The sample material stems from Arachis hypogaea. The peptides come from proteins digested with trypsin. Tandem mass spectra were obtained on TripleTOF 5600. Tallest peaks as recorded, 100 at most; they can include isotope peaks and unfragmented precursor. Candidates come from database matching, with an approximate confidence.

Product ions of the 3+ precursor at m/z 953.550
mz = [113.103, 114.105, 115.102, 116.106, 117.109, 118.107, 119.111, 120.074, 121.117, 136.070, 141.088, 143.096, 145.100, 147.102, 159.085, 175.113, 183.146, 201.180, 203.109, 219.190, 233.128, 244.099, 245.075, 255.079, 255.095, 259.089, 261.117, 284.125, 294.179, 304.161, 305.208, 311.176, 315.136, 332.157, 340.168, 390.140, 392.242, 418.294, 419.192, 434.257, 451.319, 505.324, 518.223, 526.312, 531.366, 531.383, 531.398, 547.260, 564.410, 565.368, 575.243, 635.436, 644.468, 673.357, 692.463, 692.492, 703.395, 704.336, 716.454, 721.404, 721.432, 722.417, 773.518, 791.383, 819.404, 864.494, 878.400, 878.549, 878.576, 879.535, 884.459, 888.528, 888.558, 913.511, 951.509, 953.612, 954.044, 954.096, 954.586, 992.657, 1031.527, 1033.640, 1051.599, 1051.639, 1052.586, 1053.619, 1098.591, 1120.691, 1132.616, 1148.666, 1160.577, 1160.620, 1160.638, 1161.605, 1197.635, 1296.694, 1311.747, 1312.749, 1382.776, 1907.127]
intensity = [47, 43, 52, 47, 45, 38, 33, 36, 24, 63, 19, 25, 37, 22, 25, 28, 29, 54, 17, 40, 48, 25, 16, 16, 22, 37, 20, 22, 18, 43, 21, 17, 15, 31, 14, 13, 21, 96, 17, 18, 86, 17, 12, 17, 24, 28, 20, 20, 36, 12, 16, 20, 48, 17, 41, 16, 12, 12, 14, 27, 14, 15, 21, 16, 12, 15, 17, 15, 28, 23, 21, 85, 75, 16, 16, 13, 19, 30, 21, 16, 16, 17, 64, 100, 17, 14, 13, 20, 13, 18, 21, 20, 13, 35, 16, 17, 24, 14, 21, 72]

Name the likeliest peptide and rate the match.
[iTRAQ8plex]-LLIEDYPYAADGLEIWGAIK[iTRAQ8plex] (confidence 0.99)

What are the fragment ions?
113.103 tag reporter, 114.105 tag reporter, 115.102 tag reporter, 116.106 tag reporter, 117.109 tag reporter, 118.107 tag reporter, 119.111 tag reporter, 121.117 tag reporter, 418.294 b1, 451.319 y1, 518.223 int. PYAAD, 531.383 b2, 564.410 y2, 635.436 y3, 644.468 b3, 692.463 y4, 703.395 y10++, 773.518 b4, 878.549 y5, 888.528 b5, 1051.599 b6, 1120.691 y7, 1148.666 b7, 1382.776 b9

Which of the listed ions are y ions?
y1, y2, y3, y4, y5, y7 and y10.

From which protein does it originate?
Lipoxygenase (Ahy_B09g095845, A0A444XH89), residues 631 to 650 (other genes whose proteins hold it: 1).